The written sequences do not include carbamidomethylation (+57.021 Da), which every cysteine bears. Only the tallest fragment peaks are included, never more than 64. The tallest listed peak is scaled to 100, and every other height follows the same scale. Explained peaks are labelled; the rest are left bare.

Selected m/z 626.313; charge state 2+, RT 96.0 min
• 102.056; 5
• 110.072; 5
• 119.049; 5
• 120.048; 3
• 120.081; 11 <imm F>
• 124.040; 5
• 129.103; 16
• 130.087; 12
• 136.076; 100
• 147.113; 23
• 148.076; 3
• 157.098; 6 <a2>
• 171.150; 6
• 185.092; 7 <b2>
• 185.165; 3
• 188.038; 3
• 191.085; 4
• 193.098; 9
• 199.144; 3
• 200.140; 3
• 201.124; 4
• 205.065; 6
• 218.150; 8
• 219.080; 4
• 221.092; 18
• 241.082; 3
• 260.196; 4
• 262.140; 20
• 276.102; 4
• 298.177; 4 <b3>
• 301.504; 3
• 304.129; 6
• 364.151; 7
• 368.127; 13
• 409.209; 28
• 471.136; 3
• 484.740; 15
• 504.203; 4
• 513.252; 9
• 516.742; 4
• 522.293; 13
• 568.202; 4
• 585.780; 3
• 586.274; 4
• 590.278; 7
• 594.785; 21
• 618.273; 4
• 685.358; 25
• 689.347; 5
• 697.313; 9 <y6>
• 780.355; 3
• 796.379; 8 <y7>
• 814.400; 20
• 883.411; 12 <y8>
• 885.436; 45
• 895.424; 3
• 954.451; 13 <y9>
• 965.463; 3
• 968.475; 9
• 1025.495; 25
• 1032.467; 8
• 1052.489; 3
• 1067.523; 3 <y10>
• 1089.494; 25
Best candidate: SPIASVSFGACR (90%)
Calculated monoisotopic mass: 1250.6078 Da
Explained intensity: 11%
Bonds covered: 5 of 11
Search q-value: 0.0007
Observed mass: 1250.611 Da
Likely interfering peptide: YGM(+15.99)AEYLFDK, charge 2, m/z 626.78; its peaks: 147.113 y1 | 221.092 b2 | 262.140 y2 | 368.127 b3 | 409.209 y3 | 522.293 y4 | 685.358 y5 | 814.400 y6 | 885.436 y7 | 1032.467 y8 | 1089.494 y9

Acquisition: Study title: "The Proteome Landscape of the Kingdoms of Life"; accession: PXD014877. Proteins were proteolysed with trypsin. Mass spectrometer: Q Exactive. Fragmentation method: HCD.